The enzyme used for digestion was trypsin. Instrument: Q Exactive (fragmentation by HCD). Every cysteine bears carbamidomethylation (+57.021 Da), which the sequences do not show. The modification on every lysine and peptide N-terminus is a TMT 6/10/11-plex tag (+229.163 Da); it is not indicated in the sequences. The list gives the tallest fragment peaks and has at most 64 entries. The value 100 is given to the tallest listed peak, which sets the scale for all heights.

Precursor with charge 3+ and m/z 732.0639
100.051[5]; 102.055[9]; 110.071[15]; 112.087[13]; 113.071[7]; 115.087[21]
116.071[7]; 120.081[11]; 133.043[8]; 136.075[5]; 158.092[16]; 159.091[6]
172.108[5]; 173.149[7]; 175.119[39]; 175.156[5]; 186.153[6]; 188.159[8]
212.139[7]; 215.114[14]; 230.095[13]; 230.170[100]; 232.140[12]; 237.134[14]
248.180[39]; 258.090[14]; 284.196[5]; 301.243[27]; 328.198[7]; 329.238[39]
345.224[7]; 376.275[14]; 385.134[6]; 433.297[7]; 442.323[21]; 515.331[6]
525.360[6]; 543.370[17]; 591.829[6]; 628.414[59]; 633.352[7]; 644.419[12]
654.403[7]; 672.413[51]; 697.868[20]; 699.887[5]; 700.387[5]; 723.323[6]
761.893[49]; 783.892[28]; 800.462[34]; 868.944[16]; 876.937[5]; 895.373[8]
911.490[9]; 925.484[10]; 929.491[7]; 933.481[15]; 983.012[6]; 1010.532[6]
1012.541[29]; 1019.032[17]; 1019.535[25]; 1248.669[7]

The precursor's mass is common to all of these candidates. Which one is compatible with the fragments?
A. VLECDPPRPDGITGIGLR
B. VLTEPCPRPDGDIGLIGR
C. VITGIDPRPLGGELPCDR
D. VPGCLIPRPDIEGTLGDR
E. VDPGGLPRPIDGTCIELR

Chosen: B (VLTEPCPRPDGDIGLIGR). Matches (b and y ions) = 10 for A, 22 for B, 7 for C, 4 for D and 4 for E.

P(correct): 99%
Assigned peaks: 102.06 imm E, 112.09 imm R-NH3, 133.04 imm C(cam), 158.09 y1-NH3, 175.12 y1, 215.11 y2-NH3, 230.10 int PC-CO, 230.17 cleaved tag, 232.14 y2, 258.09 int PC, 284.20 int IGL, 301.24 a1, 328.20 y3-NH3, 329.24 b1, 345.22 y3, 385.13 int PDGD, 442.32 b2, 515.33 y5, 525.36 b3-H2O, 543.37 b3, 591.83 b8^2, 628.41 y6, 633.35 y12^2, 644.42 a4, 654.40 b4-H2O, 672.41 b4, 697.87 b10^2, 723.32 int PCPRPD, 761.89 y14^2, 783.89 b12^2, 800.46 y8, 868.94 b14^2, 876.94 y16^2, 911.49 b6-H2O, 925.48 b15^2, 929.49 b6, 933.48 y17^2, 1010.53 b17^2, 1012.54 y10, 1248.67 y12-NH3